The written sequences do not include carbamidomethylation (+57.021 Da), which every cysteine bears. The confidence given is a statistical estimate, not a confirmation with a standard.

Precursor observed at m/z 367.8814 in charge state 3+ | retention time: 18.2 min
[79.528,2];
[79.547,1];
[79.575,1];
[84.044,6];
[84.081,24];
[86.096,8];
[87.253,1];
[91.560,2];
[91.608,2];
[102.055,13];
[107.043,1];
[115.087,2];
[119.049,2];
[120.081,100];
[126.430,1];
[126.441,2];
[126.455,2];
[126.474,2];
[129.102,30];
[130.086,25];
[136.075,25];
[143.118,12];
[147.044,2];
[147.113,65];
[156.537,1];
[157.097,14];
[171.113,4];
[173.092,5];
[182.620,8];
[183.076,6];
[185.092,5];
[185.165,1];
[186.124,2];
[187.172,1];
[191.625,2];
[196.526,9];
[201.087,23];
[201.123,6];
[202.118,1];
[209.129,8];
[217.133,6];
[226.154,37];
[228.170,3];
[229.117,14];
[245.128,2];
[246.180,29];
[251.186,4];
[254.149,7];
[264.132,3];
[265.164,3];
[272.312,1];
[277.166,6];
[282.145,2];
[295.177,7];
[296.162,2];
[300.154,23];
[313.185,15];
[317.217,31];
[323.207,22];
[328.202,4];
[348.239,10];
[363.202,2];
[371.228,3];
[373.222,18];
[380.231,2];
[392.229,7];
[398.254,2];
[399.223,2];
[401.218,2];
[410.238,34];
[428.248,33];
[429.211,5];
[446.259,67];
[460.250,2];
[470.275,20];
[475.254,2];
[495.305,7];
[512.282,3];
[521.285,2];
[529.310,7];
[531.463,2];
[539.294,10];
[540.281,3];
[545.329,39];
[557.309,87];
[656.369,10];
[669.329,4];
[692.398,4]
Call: KPSPFVEAVK (0.99)
Elemental formula: C52H84N12O14
Mass error: -0.6 ppm
Bonds covered: 8 of 9
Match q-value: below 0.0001
Protein match: Ysc84 actin-binding domain-containing protein (SMACR_08560, A0A8S9A4L9)
Position in protein: 345-354
Organism: Sordaria macrospora
Precursor neutral mass: 1100.622 Da
Stretches of unproven order: K1-P2
What each peak is: 147.113 y1 | 246.180 y2 | 317.217 y3 | 446.259 y4 | 545.329 y5 | 692.398 y6 | 226.154 b2 | 313.185 b3 | 157.097 b3^2 | 410.238 b4 | 557.309 b5 | 656.369 b6 | 129.102 y1-H2O | 130.086 y1-NH3 | 228.170 y2-H2O | 428.248 y4-H2O | 209.129 b2-NH3 | 295.177 b3-H2O | 296.162 b3-NH3 | 392.229 b4-H2O | 539.294 b5-H2O | 540.281 b5-NH3 | 529.310 a5 | 143.118 AV-CO internal | 171.113 AV internal | 173.092 EA-CO internal | 183.076 EA-H2O internal | 185.092 PS internal | 201.087 EA internal | 201.123 VE-CO internal | 217.133 PF-CO internal | 229.117 VE internal | 245.128 PF internal | 264.132 PSP-H2O internal | 282.145 PSP internal | 300.154 VEA internal | 399.223 VEAV internal | 429.211 PSPF internal | 84.044 E-H2O immonium | 84.081 K-NH3 immonium | 102.055 E immonium | 120.081 F immonium

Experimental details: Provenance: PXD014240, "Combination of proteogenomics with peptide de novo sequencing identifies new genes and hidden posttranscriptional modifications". The sample derives from Sordaria macrospora. Recorded for this sample: strain: R19027 (wild type); genotype: wild type; genome: PRJNA391581; material: mycelium; time: 7 days; medium: BMM liquid medium; method: trypsin digestion, pH 8. Digestion was done with trypsin.